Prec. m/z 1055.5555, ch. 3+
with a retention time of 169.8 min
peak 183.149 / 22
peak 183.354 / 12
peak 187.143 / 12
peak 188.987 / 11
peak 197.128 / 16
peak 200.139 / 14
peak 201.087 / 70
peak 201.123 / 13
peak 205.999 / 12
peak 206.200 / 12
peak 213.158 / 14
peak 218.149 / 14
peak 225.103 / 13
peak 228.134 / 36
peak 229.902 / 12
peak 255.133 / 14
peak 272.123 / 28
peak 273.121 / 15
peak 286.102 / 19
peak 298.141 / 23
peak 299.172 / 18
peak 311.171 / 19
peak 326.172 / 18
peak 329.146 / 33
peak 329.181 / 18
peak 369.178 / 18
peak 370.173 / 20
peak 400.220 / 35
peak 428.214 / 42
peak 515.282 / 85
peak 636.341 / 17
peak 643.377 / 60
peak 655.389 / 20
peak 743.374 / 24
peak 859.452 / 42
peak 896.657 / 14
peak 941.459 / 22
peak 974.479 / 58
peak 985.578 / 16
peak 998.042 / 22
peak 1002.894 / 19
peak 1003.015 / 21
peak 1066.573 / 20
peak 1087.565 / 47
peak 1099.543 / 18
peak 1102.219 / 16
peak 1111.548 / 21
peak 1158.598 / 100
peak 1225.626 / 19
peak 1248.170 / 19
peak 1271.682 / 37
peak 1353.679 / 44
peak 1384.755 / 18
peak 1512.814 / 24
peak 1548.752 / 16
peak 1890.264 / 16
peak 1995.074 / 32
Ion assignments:
* 218.149 = y2 +AK
* 515.282 = y5 +PAE
* 643.377 = y6 +K
* 859.452 = y8 +TD
* 974.479 = y9 +D
* 1087.565 = y10 +I
* 1158.598 = y11 +A
* 1271.682 = y12 +I
* 636.341 = y12 2+
* 1384.755 = y13 +L
* 1512.814 = y15 +GA
* 1995.074 = y20
* 998.042 = y20 2+
* 1066.573 = y21 2+ +H
* 1248.170 = y24 2+ +SYI
* 201.087 = b2 +AE
* 272.123 = b3 +A
* 329.146 = b4 +G
* 428.214 = b5 +V
* 200.139 = y2-H2O
* 201.123 = y2-NH3
* 329.181 = y3-H2O
* 400.220 = y4-H2O
* 213.158 = int(VL)
* 228.134 = int(AGV)
* 273.121 = int(GSQ)
* 298.141 = int(PAE)
* 299.172 = int(QLG)
* 369.178 = int(PAEA)
* 370.173 = int(PGSQ)
Peptide call: AEAGVLESYIHPGSQLGALIAIDTDKPAEAK (prob. 99%)
PTMs: none; Calculated monoisotopic mass: 3163.6401 Da; Mass error: +1.4 ppm; Bond coverage: 17 of 30; Species: Chlorobaculum tepidum; Measured neutral mass: 3163.645 Da; Cleavage: one end was not made by the enzyme; Order not shown by the fragments: A1-E2, L6-E7, S8-I10, P12-L16, G17-A18, T24-D25, P27-E29, A30-K31

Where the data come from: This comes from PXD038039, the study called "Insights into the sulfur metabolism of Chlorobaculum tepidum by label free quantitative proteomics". Derived from Chlorobaculum tepidum TLS. Conditions of this sample: material: whole cell lysate; time: 20 hours post incubation. The enzyme used for digestion was trypsin. The data were collected using HCD fragmentation.